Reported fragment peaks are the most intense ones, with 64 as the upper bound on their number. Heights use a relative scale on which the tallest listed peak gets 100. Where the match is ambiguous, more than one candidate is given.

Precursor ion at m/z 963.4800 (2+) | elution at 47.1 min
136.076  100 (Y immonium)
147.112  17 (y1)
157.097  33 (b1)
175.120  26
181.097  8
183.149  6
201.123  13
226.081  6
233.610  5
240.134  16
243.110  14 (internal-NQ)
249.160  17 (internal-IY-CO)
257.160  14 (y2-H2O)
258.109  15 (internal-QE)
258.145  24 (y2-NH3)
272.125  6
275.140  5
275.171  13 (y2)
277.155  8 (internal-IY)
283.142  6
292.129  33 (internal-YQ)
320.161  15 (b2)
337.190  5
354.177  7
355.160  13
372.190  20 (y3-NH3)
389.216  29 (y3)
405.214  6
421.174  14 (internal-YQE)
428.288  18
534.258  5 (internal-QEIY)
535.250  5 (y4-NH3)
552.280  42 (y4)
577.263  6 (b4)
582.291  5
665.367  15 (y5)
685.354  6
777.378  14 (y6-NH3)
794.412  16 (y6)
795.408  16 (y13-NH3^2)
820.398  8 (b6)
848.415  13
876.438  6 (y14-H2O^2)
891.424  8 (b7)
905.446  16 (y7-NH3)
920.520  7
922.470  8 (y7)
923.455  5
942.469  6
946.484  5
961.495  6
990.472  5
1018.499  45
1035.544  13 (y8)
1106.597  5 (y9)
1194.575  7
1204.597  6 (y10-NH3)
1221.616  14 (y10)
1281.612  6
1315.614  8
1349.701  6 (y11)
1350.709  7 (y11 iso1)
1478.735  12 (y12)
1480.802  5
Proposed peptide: [+43.0058]-LYQEKDALQEIYNQK 0.99
Modified residues: carbamylation on the N-terminus | Molecular formula: C85H132N22O29 | Calculated mass: 1924.9531 Da | Share of listed intensity explained: 68% | Cleavages seen: 14 of 14 | Residues the ladder does not order: none

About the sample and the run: The biological material was derived from Homo sapiens. Conditions of this sample: material: lung tissue; clinical group: lung squamous cell carcinoma tumor; method: label-free LC-MS/MS, Q Exactive, basic reversed-phase fractionation; fraction: bRPLC fraction 02. Protein digestion was performed with trypsin. Fragmentation by HCD.